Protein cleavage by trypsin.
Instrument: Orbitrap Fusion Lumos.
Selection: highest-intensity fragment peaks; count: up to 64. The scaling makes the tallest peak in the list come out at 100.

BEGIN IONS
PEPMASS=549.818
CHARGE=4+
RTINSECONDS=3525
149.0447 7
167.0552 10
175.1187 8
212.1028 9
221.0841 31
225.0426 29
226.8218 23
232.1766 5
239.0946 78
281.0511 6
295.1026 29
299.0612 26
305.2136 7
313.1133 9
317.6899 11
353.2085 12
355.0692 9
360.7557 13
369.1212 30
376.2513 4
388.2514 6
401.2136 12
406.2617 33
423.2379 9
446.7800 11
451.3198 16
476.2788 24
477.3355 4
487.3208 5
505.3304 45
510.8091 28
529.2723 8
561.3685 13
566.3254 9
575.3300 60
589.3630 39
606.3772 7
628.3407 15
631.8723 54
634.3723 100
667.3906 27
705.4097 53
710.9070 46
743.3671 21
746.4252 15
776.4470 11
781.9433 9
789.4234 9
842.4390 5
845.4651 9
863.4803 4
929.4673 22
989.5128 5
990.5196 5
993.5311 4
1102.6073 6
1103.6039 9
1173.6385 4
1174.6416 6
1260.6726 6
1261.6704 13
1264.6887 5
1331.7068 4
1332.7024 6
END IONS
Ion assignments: 175.1187 is y1 +R, 360.7557 is y3^2 +LK[TMTpro], 446.7800 is y5^2 +GD, 510.8091 is y6^2 +Q, 575.3300 is y7^2 +E, 631.8723 is y8^2 +L, 667.3906 is y9^2 +A, 710.9070 is y10^2 +S, 746.4252 is y11^2 +A, 781.9433 is y12^2 +A, 406.2617 is b1 +[TMTpro]-T, 505.3304 is b2 +V, 634.3723 is b3 +E, 705.4097 is b4 +A, 776.4470 is b5 +A, 863.4803 is b6 +S, 566.3254 is y7-H2O^2, 487.3208 is b2-H2O, 845.4651 is b6-H2O, 477.3355 is a2, 606.3772 is a3, 305.2136 is cleaved tag
Best hit: [TMTpro]-TVEAASALEQGDLK[TMTpro]R
Assignment confidence: 0.99
Modified residues: a TMTpro tag on the N-terminus and a TMTpro tag on K14
Molecular formula: C82[13C]14H164N22[15N]4O31
Monoisotopic mass: 2195.2407 Da
Intensity explained: 48%
Neutral mass: 2195.243 Da
Stretches of unproven order: G11-D12, L13-K14
Likely also present: [TMTpro]-GNLMSVDVQPER (3+, m/z 550.29): 401.2136 is y3, 476.2788 is b2, 529.2723 is y4, 589.3630 is b3, 628.3407 is y5, 743.3671 is y6, 842.4390 is y7, 929.4673 is y8